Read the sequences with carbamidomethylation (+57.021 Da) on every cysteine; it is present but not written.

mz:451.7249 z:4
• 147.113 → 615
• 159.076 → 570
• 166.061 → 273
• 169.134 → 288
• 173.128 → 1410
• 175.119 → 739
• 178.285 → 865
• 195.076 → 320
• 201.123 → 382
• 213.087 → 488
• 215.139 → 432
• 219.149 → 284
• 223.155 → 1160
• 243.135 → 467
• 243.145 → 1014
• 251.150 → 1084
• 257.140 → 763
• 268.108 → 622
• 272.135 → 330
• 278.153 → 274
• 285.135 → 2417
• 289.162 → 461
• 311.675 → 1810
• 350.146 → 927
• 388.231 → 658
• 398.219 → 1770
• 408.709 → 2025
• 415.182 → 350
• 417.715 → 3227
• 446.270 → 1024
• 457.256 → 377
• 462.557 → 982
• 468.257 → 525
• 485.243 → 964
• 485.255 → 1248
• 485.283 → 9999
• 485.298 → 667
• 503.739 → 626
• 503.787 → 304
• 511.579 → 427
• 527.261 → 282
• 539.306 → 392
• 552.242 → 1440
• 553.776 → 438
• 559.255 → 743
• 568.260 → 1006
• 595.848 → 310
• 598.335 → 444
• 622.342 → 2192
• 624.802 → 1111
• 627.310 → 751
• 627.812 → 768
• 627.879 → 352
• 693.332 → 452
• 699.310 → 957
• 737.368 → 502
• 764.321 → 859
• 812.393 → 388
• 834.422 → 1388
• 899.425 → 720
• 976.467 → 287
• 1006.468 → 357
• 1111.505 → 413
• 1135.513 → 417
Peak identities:
- 485.283: y4
- 417.715: y7^2
- 285.135: internal-FH
- 622.342: y5
- 408.709: y7-H2O^2
- 311.675: y5^2
- 398.219: internal-IFH
- 173.128: internal-SI-CO
- 834.422: y7
- 223.155: internal-HI-CO
- 624.802: y11^2
- 251.150: internal-HI
- 243.145: y4^2
- 568.260: y10^2
- 462.557: y12^3
- 350.146: internal-PDH
- 257.140: internal-FH-CO
- 559.255: y10-H2O^2
- 175.119: y1
- 388.231: y3
- 503.739: y9^2
- 159.076: b2
- 468.257: y4-NH3
- 737.368: y6
- 213.087: internal-DP
- 243.135: internal-IE
- 289.162: y2
- 693.332: y12^2
- 215.139: internal-IE-CO
- 511.579: y13^3
- 1135.513: y10
- 201.123: internal-SI
- 1006.468: y9
- 415.182: internal-IEGD
- 272.135: y2-NH3
- 527.261: internal-FHIE
Matches:
#1 ASIFHIEGDPDHPVNR [very strong]
Calculated mass: 1802.8700 Da | Matched intensity: 72% | Backbone bonds with an ion: 13 of 15 | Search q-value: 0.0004 | Stretches of unproven order: A1-S2, G8-D9

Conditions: The sample under study is from Escherichia coli. Conditions of this sample: run type: fraction series; strain: K12; material: affinity pull-down eluate from cell lysate; genotype: SPA-tagged nusG; treatment: anti-FLAG pull-down, bait NusG; extract: sulfo-SDA crosslinked tryptic peptides, peptide size exclusion fraction; fraction: SEC fraction 10. Proteins were digested with trypsin. What were the spectra measured on? Orbitrap Fusion Lumos.